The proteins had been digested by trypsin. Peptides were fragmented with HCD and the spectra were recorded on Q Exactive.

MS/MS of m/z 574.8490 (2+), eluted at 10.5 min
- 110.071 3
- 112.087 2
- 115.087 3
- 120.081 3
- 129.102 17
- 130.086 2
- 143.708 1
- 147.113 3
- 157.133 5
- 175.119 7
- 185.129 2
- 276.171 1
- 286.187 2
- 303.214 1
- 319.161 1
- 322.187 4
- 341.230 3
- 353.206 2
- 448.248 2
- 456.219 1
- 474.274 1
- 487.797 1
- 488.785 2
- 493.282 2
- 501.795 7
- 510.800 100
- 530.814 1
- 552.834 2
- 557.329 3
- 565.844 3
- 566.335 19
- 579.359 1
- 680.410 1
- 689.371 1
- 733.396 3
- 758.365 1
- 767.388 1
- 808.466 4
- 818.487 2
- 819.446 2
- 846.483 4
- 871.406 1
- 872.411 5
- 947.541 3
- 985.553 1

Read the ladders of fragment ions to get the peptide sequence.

For the precursor at m/z 574.8490 in charge state 2+, the neutral mass is 1147.683 Da.

y series, read from the C-terminus, beginning at water plus a proton (19.018):
y1 147.113: +128.095 = K
y2 303.214: +156.101 = R
y4 579.359: +276.145 = a gap, perhaps L/I + Y
y5 680.410: +101.051 = T
y6 808.466: +128.056 = Q
From the last y ion up to MH+: 340.22 = a gap, left open

b series, reading in from the N-terminus, initial value a proton (1.007):
b2 185.129: +184.122 = a gap, perhaps A + L/I
b3 341.230: +156.101 = R
b ion 733.396: +392.166 = a gap, left open
b ion 846.483: +113.087 = L/I
From the end of the b ladder to the whole peptide (MH+, less water): 284.20 = a gap, perhaps K + R

The complement of y 579.359 lies 163.06 from b 733.396: Y

Sequence with mass gaps: [184.122]RQTYLRK. I and L are not distinguished.

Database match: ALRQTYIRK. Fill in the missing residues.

184.122 Da is AL, whose residues add up to 184.121.
The whole peptide comes to 1147.683 Da, against 1147.683 measured.

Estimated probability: 0.99
Marked peaks: 566.335 is prec-NH3++, 129.102 is y(1)-H2O+, 501.795 is b(8)++, 157.133 is a(2)+, 808.466 is y(6)+, 846.483 is b(7)+, 733.396 is b(6)+, 947.541 is y(7)-NH3+, 147.113 is y(1)+, 341.230 is b(3)+, 565.844 is prec-H2O++, 818.487 is a(7)+, 130.086 is y(1)-NH3+, 286.187 is y(2)-NH3+, 185.129 is b(2)+, 493.282 is b(8)-NH3++, 112.087 is imm R-NH3, 985.553 is b(8)-NH3+, 579.359 is y(4)+, 474.274 is y(7)-NH3++, 530.814 is y(8)-NH3++, 680.410 is y(5)+, 303.214 is y(2)+